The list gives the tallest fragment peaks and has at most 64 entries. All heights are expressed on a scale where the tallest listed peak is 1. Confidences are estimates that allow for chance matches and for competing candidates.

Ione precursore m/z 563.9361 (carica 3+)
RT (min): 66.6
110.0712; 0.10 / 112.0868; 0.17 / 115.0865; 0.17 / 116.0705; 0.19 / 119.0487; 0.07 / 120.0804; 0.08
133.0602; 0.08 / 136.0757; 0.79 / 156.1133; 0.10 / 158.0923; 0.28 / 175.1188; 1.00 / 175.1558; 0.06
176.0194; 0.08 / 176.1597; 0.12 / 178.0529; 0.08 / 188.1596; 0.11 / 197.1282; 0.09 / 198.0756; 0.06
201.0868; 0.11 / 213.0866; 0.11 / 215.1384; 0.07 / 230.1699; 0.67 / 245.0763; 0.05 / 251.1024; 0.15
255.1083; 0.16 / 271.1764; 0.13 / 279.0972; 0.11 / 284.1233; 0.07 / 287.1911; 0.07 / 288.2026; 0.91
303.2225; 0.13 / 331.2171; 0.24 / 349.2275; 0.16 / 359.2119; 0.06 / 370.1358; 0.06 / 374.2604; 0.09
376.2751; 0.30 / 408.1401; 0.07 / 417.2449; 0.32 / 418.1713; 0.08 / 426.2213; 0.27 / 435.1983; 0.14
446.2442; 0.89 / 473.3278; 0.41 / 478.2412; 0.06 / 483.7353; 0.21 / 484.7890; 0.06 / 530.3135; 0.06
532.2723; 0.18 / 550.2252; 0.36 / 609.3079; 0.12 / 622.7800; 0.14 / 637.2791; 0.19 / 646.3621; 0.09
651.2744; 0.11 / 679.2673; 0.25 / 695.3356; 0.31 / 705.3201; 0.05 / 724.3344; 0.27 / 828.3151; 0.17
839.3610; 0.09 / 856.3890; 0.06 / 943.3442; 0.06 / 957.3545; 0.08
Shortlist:
1. [+229.1629]-TN[+0.9840]YN[+0.9840]DRYDEIR	high, 99%
Modified residues: a TMT 6/10/11-plex tag on the N-terminus, deamidation on N2 and deamidation on N4 | Chemical formula: C69[13C]4H109N18[15N]O27 | Cleavages seen: 10 of 10 | Order taken from the database: none
Peak annotations: 175.1188 (y1+), 288.2026 (y2+), 417.2449 (y3+), 532.2723 (y4+), 695.3356 (y5+), 426.2213 (y6++), 483.7353 (y7++), 622.7800 (y9++), 331.2171 (b1+), 446.2442 (b2+), 609.3079 (b3+), 724.3344 (b4+), 839.3610 (b5+), 637.2791 (b8++), 158.0923 (y1-NH3+), 271.1764 (y2-NH3+), 303.2225 (a1+), 245.0763 (int DE), 251.1024 (int N[+0.9840]Y-CO), 279.0972 (int N[+0.9840]Y), 408.1401 (int YDE), 435.1983 (int DRY), 550.2252 (int YN[+0.9840]DR), 112.0868 (Imm-R-NH3), 136.0757 (Imm-Y), 230.1699 (tag ion)

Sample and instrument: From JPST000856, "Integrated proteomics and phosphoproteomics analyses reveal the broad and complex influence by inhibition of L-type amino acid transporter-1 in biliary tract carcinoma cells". The sample derives from Homo sapiens. The sample: strain: KKU-213; material: biliary tract cancer cells; extract: whole proteome. Proteins were proteolysed with trypsin. For these measurements the instrument was Q Exactive.